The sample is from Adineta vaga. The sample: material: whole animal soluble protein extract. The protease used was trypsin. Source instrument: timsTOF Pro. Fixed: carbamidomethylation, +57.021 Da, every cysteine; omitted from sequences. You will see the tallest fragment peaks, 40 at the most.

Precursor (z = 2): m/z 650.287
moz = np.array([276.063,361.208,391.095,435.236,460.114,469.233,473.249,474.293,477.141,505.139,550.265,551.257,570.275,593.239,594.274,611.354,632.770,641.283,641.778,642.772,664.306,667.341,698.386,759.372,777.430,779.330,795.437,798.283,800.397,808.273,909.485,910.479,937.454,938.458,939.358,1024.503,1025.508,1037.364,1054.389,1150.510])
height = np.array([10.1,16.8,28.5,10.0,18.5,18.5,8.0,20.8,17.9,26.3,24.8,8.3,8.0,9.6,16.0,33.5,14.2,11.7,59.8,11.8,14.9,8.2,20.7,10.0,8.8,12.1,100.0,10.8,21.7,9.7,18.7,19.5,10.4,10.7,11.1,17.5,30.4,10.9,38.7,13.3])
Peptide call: CDDNPSHLN[+0.9840]VK [0.99]
Elemental formula: C52H82N16O21S
Calculated monoisotopic mass: 1298.5561 Da
Intensity explained: 65%
Neutral mass: 1298.559 Da
Explained peaks:
- 276.063: b2
- 361.208: y3
- 391.095: b3
- 435.236: PSHL internal
- 474.293: y4
- 477.141: a4
- 505.139: b4
- 550.265: PSHLN[+0.9840] internal
- 570.275: y10++
- 611.354: y5
- 641.283: prec-H2O++
- 641.778: prec-NH3++
- 698.386: y6
- 777.430: y7-H2O
- 795.437: y7
- 808.273: b7-H2O
- 909.485: y8
- 939.358: b8
- 1024.503: y9
- 1037.364: b9-NH3
- 1054.389: b9